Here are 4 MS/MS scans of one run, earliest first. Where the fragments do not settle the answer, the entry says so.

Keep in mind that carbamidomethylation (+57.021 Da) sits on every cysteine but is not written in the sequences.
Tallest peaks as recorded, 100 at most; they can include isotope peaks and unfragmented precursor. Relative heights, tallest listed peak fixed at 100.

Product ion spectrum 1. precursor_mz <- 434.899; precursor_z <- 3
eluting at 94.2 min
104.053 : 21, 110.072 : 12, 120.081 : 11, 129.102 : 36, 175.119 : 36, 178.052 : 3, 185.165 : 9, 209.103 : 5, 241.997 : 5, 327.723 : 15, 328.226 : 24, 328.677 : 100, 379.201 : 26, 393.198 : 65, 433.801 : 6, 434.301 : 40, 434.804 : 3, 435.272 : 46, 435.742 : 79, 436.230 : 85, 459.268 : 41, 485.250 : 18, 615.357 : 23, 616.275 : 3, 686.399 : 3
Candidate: HAIYMAGVANVR at M+1 0.98
Elemental formula: C57H92N18O15S
Protein: Glycine oxidase (thiO, Q88Q83)
Marked peaks:
175.12: y1
459.27: y4
615.36: y6
686.40: y7
209.10: b2
485.25: b4
104.05: imm M
110.07: imm H

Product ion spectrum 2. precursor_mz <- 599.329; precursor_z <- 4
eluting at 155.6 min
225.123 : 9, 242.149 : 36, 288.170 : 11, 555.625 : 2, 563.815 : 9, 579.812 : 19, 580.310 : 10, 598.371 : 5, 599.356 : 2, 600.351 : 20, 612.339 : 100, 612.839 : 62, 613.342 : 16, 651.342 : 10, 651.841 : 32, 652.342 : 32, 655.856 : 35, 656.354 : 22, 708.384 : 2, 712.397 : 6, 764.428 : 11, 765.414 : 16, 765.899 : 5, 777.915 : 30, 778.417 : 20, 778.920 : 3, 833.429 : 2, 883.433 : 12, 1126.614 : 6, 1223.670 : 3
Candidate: TDHALLLVNLGSPASTSVADVRR at M+2 0.85
Elemental formula: C102H174N32O34
Protein: Ferrochelatase (hemH, Q88PV4)
Marked peaks:
579.81: y11^2
651.84: y13^2
708.38: y14^2
765.41: y15^2
651.34: b6
764.43: b7
580.31: y11^2 iso1
652.34: y13^2 iso1

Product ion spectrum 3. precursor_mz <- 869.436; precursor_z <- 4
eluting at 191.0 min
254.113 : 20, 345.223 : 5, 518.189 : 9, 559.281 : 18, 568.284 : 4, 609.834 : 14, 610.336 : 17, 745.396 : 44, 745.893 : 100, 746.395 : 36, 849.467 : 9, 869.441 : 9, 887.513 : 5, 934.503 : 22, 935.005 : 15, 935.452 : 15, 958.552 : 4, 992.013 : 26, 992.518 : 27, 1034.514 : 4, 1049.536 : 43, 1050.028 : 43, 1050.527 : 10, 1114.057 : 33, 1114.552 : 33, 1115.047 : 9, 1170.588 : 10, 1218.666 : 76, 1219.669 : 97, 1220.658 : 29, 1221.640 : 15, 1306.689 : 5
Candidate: LSFDKDAGTVTLEDN[Deamidated]GIGMSREDVIAHLGTIAK 0.90
Elemental formula: C149H244N40O53S
Protein: Chaperone protein HtpG (htpG, Q88FB9)
Marked peaks:
849.47: y16^2
934.50: y18^2
992.01: y19^2
1049.54: y20^2
1114.06: y21^2
1170.59: y22^2
935.45: b9
1034.51: b10
568.28: b11^2
559.28: b11-H2O^2
869.44: p^4
935.01: y18^2 iso1
992.52: y19^2 iso1
1114.55: y21^2 iso1
1115.05: y21^2 iso2

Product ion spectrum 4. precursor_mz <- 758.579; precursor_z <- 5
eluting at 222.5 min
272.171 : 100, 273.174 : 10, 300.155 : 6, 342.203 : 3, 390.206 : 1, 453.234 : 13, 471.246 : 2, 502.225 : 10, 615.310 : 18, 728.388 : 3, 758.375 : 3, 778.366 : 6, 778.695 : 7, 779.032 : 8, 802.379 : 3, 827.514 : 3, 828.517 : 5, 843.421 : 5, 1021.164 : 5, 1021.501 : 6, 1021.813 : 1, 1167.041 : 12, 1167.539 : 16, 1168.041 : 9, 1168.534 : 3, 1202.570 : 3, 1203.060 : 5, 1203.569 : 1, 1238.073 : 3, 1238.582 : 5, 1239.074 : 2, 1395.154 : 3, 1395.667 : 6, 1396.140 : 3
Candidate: ELLDLAAPDVLFMHCLPAHRGEEISQDLLDDPR at M+3 0.60
Marked peaks:
272.17: y2
502.23: y4
615.31: y5
728.39: y6
843.42: y7
471.25: b4
453.23: b4-H2O
300.16: internal-DLA
342.20: internal-LLD
273.17: y2 iso1

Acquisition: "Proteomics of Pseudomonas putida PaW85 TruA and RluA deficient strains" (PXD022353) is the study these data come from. Sample origin: Pseudomonas putida KT2440. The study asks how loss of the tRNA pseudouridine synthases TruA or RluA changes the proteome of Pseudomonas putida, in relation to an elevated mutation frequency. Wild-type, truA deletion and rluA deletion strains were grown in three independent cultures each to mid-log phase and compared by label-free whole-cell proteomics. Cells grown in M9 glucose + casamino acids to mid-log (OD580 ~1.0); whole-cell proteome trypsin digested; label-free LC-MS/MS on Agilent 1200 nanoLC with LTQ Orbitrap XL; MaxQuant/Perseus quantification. Sample details: strain: PaW85 (KT2440 isogenic); material: whole cells; genotype: truA deletion; medium: M9 glucose + casamino acids; time: mid-log phase. Protease for the digest: trypsin. The instrument in this experiment was LTQ Orbitrap XL.